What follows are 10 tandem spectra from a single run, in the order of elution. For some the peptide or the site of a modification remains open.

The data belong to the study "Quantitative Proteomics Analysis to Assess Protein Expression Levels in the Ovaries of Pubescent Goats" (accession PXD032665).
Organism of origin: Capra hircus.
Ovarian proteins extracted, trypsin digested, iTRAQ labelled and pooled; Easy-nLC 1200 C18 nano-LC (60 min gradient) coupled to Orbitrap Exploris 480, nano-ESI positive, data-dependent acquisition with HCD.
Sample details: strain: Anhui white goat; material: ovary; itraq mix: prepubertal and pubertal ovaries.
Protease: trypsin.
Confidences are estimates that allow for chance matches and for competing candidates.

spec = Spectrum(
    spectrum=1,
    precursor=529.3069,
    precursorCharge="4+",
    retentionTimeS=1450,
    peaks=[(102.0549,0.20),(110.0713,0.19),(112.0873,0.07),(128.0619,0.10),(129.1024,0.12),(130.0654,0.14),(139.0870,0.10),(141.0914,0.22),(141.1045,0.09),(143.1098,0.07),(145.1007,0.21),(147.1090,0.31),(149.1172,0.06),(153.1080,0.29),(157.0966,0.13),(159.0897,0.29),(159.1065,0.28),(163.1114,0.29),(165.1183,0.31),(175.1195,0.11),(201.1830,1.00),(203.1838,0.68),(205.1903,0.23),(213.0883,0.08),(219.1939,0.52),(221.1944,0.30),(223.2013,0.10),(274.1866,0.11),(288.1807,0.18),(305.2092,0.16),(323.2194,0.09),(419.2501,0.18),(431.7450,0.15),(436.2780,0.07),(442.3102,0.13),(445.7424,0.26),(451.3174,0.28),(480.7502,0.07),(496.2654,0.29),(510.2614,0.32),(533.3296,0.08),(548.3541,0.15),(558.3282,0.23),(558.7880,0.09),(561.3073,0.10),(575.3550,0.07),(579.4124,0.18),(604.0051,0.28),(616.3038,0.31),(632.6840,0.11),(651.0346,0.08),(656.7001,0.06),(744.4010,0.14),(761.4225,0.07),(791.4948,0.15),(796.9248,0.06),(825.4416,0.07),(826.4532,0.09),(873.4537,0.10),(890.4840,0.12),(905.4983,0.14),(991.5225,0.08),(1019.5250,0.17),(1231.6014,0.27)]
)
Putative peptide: (itraq8)-NRWEEPN(deam)K(itraq8)K(itraq8) (high, 99%)
Mods: an iTRAQ 8-plex tag on the N-terminus, deamidation on N7, an iTRAQ 8-plex tag on K8 and an iTRAQ 8-plex tag on K9; Residues whose order the peaks leave open: none
Explained peaks: b5 2+ = 510.2614, b7 2+ = 616.3038, immonium W = 159.0897, y1 = 451.3174, b7 = 1231.6014, b4 2+ = 445.7424, b2-NH3 = 558.3282, immonium E = 102.0549, b1 = 419.2501, b2 2+ = 288.1807, b5 = 1019.5250, cleaved tag = 305.2092, y4 2+ = 548.3541, b3-NH3 = 744.4010, y2 2+ = 442.3102, b4 = 890.4840, b4-NH3 = 873.4537, b6 2+ = 558.7880, a5 = 991.5225, immonium R-NH3 = 112.0873, b3 = 761.4225, b2 = 575.3550

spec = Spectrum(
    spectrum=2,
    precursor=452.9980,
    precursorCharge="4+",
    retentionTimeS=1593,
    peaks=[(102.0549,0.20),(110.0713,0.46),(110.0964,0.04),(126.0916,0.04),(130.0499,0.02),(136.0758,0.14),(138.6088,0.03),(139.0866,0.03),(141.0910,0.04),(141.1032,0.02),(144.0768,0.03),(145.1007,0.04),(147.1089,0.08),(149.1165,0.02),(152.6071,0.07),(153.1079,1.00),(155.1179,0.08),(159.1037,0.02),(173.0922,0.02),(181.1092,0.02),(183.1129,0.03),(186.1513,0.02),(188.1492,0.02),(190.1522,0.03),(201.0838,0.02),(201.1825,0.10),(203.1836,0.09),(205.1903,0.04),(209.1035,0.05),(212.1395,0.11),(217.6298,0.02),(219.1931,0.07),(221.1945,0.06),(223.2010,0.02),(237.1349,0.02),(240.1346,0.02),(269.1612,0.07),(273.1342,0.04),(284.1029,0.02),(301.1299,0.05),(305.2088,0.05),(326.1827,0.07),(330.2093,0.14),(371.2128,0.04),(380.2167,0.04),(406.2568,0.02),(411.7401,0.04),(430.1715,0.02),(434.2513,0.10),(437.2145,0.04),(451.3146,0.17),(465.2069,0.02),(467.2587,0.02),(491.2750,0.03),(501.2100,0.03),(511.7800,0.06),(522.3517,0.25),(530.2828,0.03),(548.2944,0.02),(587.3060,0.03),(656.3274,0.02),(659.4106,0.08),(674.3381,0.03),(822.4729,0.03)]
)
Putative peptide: unknown

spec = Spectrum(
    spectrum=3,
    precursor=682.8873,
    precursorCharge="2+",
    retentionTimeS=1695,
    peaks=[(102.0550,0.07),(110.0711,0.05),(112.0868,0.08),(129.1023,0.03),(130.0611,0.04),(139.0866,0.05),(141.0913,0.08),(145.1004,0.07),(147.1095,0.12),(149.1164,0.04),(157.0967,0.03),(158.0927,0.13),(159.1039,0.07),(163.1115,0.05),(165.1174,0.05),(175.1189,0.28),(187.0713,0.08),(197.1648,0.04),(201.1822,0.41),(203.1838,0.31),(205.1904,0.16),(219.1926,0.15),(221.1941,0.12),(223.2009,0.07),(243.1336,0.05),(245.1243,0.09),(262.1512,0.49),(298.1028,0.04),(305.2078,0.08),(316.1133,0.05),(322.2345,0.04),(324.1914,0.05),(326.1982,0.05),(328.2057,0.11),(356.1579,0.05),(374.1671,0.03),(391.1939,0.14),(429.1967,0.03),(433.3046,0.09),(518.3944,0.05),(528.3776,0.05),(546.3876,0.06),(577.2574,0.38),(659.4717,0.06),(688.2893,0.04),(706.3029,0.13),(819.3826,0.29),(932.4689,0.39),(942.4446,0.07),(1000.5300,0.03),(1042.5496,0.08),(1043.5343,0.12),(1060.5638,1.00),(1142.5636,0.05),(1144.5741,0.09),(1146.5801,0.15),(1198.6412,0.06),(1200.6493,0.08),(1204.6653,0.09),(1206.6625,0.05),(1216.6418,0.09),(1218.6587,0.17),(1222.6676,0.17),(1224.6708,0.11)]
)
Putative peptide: (itraq8)-KLLEGEESR (fairly high, 90%) or K(itraq8)LLEGEESR (very low, 5%)
Mods: an iTRAQ 8-plex tag on the N-terminus; Residues whose order the peaks leave open: G5-E6
Explained peaks (first sequence): y2 = 262.1512, y8 = 932.4689, y5 = 577.2574, y7 = 819.3826, y1 = 175.1189, y3 = 391.1939, y6 = 706.3029, y1-NH3 = 158.0927, b1 = 433.3046, y2-NH3 = 245.1243, immonium R-NH3 = 112.0868, immonium E = 102.0550, b3 = 659.4717, b2 = 546.3876, internal-EGE = 316.1133, b2-H2O = 528.3776, a2 = 518.3944, y6-H2O = 688.2893, internal-EGE-H2O = 298.1028, y3-NH3 = 374.1671, internal-LEGE = 429.1967

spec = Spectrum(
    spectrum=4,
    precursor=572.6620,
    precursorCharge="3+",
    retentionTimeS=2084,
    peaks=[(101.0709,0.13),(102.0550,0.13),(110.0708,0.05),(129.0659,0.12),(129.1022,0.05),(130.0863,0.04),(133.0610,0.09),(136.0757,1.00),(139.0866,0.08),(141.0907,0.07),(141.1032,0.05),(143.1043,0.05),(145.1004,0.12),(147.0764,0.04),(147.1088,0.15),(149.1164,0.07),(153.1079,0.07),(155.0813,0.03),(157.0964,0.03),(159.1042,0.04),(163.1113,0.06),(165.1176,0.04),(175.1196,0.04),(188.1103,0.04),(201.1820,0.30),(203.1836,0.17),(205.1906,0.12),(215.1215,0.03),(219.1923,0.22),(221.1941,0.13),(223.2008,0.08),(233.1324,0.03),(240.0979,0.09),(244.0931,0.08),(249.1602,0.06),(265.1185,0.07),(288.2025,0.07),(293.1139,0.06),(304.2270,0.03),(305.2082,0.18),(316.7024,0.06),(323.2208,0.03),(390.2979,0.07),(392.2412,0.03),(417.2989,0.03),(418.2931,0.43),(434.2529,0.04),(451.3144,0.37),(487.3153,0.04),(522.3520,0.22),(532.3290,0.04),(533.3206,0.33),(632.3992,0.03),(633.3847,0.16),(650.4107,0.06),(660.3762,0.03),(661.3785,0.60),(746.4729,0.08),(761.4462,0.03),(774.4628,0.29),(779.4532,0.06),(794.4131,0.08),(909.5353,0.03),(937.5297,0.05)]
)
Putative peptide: (itraq8)-IN(deam)QLYEQAK(itraq8) (high, 99%)
Mods: an iTRAQ 8-plex tag on the N-terminus, deamidation on N2 and an iTRAQ 8-plex tag on K9; Residues whose order the peaks leave open: none
Explained peaks: immonium Y = 136.0757, b3 = 661.3785, b1 = 418.2931, y1 = 451.3144, b2 = 533.3206, b4 = 774.4628, y2 = 522.3520, cleaved tag = 305.2082, a3 = 633.3847, immonium Q = 101.0709, immonium E = 102.0550, internal-N(deam)Q = 244.0931, internal-YE-CO = 265.1185, a1 = 390.2979, y4 = 779.4532, y3 = 650.4107, internal-YE = 293.1139, b5 = 937.5297, y4-H2O = 761.4462, a5 = 909.5353, y3-H2O = 632.3992

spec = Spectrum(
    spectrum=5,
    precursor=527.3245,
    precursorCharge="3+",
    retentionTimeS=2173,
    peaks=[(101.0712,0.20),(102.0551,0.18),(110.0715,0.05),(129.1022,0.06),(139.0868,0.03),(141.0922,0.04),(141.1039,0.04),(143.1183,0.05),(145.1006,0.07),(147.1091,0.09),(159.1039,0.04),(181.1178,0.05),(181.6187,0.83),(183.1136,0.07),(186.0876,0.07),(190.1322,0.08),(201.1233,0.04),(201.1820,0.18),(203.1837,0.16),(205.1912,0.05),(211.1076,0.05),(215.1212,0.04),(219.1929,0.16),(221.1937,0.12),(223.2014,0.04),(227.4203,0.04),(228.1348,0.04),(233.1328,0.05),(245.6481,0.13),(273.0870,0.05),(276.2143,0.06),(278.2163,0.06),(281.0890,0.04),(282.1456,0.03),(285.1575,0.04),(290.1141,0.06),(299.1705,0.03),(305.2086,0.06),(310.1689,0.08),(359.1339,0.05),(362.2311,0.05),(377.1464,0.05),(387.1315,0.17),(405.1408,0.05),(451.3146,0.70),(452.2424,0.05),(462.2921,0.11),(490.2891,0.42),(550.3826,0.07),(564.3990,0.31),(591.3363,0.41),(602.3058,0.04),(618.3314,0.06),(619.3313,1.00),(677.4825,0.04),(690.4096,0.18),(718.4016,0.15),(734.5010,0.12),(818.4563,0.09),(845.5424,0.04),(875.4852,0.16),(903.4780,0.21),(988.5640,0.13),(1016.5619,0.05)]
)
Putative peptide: unassigned

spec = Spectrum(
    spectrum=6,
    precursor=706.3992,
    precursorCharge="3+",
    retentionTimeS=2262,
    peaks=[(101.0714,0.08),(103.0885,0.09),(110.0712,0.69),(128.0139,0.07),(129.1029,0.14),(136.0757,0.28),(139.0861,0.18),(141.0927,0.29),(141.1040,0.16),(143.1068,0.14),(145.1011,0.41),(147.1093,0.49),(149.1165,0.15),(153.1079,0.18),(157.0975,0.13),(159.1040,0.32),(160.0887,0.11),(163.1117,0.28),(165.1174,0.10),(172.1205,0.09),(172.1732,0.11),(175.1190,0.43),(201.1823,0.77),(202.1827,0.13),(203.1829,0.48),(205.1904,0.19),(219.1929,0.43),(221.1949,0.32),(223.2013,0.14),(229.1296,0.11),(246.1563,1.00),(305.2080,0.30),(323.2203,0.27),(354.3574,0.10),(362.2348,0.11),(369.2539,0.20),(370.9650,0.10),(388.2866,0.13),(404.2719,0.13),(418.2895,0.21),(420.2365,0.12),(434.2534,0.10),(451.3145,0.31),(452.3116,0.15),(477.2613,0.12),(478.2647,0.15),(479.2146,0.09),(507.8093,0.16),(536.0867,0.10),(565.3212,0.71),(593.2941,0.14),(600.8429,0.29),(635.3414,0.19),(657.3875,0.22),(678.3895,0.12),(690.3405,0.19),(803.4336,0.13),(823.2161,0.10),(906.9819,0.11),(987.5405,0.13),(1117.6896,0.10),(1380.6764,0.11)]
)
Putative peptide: (itraq8)-K(itraq8)YNDALIISEDAR as its M+1 isotope (high, 99%)
Mods: an iTRAQ 8-plex tag on the N-terminus and an iTRAQ 8-plex tag on K1; Residues whose order the peaks leave open: Y2-N3, I8-D11
Explained peaks: y2 = 246.1563, b4 2+ = 565.3212, y1 = 175.1190, b5 2+ = 600.8429, immonium Y = 136.0757, b6 2+ = 657.3875, b1 2+ = 369.2539, y6 = 690.3405, b3 2+ = 507.8093, y9 = 987.5405, y7 = 803.4336, y2-NH3 = 229.1296

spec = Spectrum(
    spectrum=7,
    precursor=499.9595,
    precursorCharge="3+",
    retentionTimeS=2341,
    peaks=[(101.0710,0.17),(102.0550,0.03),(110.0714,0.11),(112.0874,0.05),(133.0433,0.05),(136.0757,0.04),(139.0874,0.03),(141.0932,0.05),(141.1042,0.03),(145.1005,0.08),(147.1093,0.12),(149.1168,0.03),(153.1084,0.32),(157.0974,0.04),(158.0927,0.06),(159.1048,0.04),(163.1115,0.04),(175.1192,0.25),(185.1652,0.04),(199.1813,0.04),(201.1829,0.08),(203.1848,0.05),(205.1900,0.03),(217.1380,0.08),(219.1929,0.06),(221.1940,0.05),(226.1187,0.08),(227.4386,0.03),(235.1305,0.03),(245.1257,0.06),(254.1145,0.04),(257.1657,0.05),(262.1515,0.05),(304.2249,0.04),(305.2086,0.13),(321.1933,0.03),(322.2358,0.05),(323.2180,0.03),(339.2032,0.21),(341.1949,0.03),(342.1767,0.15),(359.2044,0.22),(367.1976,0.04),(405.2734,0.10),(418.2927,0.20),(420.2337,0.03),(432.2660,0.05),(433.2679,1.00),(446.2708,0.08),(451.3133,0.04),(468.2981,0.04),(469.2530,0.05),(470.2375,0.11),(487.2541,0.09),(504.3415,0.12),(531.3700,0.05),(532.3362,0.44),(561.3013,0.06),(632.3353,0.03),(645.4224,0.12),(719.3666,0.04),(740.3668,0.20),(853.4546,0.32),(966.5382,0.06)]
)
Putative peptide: (itraq8)-QVLLN(-nh3)GVQPSR (medium, 70%)
Explained peaks: b1 = 433.2679, b2 = 532.3362, y8 = 853.4546, y1 = 175.1192, y3 = 359.2044, y7 = 740.3668, immonium Q = 101.0710, y3-NH3 = 342.1767, a2 = 504.3415, b3 = 645.4224, y4-NH3 = 470.2375, a1 = 405.2734, internal-QP = 226.1187, y9 = 966.5382, y2-NH3 = 245.1257, y1-NH3 = 158.0927, immonium R-NH3 = 112.0874, y4-H2O = 469.2530, y2 = 262.1515, internal-LN(-nh3)GV = 367.1976, internal-N(-nh3)GV = 254.1145, internal-GV = 157.0974, y4-H2O 2+ = 235.1305, y3-H2O = 341.1949

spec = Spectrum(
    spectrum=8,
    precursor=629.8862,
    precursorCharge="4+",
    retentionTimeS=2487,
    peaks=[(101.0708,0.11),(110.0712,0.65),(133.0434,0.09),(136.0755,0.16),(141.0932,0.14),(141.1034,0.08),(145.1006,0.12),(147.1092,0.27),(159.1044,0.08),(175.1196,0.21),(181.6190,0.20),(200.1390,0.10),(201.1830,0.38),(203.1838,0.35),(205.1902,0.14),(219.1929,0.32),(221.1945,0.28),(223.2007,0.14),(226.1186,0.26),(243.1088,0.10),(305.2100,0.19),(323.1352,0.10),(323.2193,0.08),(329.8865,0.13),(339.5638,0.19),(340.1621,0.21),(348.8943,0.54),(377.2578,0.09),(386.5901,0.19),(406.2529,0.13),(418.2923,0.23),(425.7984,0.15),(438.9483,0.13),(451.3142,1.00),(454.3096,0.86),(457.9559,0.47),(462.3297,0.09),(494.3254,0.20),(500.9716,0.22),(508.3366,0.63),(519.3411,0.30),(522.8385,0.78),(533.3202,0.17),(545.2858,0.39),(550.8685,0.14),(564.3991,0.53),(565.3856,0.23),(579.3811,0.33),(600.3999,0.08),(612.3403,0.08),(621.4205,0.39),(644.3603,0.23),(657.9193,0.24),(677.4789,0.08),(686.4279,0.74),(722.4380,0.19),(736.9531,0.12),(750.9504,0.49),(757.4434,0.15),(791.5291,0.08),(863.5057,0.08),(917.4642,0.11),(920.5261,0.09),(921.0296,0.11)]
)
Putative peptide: (itraq8)-LK(itraq8)HLVD(cam)EPQNLIK(itraq8) (very low, 30%) or (itraq8)-LK(itraq8)H(cam)LVDEPQNLIK(itraq8) (very low, 30%) or (itraq8)-LK(itraq8)HLVDE(cam)PQNLIK(itraq8) (very low, 15%)
Explained peaks (first sequence): y1 = 451.3142, b6 2+ = 686.4279, immonium H = 110.0712, y2 = 564.3991, b7 2+ = 750.9504, b6 3+ = 457.9559, b1 = 418.2923, b7 3+ = 500.9716, internal-PQN = 340.1621, b3 2+ = 494.3254, cleaved tag = 305.2100, b8 3+ = 533.3202, b2 2+ = 425.7984, b4 2+ = 550.8685, b3 3+ = 329.8865, immonium Q = 101.0708, b10 2+ M+1 = 921.0296, b10 2+ = 920.5261, b9 2+ = 863.5057, b5 2+ = 600.3999, y4 = 791.5291, y3 = 677.4789

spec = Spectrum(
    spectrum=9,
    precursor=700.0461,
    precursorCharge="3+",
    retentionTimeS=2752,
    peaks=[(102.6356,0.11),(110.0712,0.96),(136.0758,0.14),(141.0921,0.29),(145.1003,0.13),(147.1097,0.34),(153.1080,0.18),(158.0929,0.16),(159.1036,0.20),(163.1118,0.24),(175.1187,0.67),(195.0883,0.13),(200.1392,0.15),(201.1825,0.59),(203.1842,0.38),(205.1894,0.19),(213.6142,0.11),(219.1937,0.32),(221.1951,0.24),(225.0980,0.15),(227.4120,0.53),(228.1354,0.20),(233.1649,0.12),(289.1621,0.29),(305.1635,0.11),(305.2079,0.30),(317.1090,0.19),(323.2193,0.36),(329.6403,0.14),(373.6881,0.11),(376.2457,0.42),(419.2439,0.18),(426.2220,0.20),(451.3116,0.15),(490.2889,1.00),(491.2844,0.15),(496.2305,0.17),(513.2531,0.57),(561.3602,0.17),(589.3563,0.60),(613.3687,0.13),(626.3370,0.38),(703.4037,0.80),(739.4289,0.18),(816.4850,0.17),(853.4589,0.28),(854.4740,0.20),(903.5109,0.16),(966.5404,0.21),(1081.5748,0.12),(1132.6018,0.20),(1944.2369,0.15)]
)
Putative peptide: (itraq8)-ANVNLSNDLNLLSHGGR (high, 99%)
Mods: an iTRAQ 8-plex tag on the N-terminus; Residues whose order the peaks leave open: none
Explained peaks: b2 = 490.2889, immonium H = 110.0712, b4 = 703.4037, y1 = 175.1187, b3 = 589.3563, y5 = 513.2531, b1 = 376.2457, y6 = 626.3370, y3 = 289.1621, y8 = 853.4589, y9 = 966.5404, internal-NL = 228.1354, b8 = 1132.6018, y4 = 426.2220, internal-SND = 317.1090, y7 = 739.4289, b5 = 816.4850, a3 = 561.3602, y5-NH3 = 496.2305, y1-NH3 = 158.0929, b6 = 903.5109, internal-SH = 225.0980, internal-NL-CO = 200.1392, internal-HG = 195.0883, y10 = 1081.5748, y4 2+ = 213.6142, y6-NH3 2+ = 305.1635

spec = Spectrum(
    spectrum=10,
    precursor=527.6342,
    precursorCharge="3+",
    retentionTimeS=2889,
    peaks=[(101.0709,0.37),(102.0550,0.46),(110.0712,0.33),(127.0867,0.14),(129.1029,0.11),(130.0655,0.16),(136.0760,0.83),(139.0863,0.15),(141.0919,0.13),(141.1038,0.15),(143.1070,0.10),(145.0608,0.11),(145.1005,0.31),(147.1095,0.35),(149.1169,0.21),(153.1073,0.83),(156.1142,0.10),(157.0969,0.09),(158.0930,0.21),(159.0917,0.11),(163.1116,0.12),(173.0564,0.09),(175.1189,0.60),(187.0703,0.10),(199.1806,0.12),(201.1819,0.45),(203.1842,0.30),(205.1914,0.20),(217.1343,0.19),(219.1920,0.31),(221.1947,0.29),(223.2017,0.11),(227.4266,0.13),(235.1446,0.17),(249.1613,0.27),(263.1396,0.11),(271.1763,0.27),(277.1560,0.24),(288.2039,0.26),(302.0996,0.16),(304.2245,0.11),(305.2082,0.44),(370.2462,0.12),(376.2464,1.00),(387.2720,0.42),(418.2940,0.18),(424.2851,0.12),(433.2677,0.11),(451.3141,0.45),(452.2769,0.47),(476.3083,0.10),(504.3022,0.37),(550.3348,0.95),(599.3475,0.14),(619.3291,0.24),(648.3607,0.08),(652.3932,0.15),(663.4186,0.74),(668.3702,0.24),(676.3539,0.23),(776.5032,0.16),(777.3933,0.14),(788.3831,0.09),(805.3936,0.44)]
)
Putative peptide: (itraq8)-AQN(deam)GEILYVLR (high, 99%)
Mods: an iTRAQ 8-plex tag on the N-terminus and deamidation on N3; Residues whose order the peaks leave open: none
Explained peaks: b1 = 376.2464, y4 = 550.3348, immonium Y = 136.0760, y5 = 663.4186, y1 = 175.1189, immonium E = 102.0550, b5 = 805.3936, y3 = 387.2720, immonium Q = 101.0709, b2 = 504.3022, y2-NH3 = 271.1763, internal-LY-CO = 249.1613, y2 = 288.2039, b3 = 619.3291, internal-LY = 277.1560, b4 = 676.3539, y1-NH3 = 158.0930, internal-YV-CO = 235.1446, y6 = 776.5032, internal-N(deam)GE = 302.0996, y3-NH3 = 370.2462, internal-N(deam)G-CO = 145.0608, internal-YV = 263.1396, a2 = 476.3083, internal-GE = 187.0703, b5-NH3 = 788.3831, internal-N(deam)G = 173.0564, a4 = 648.3607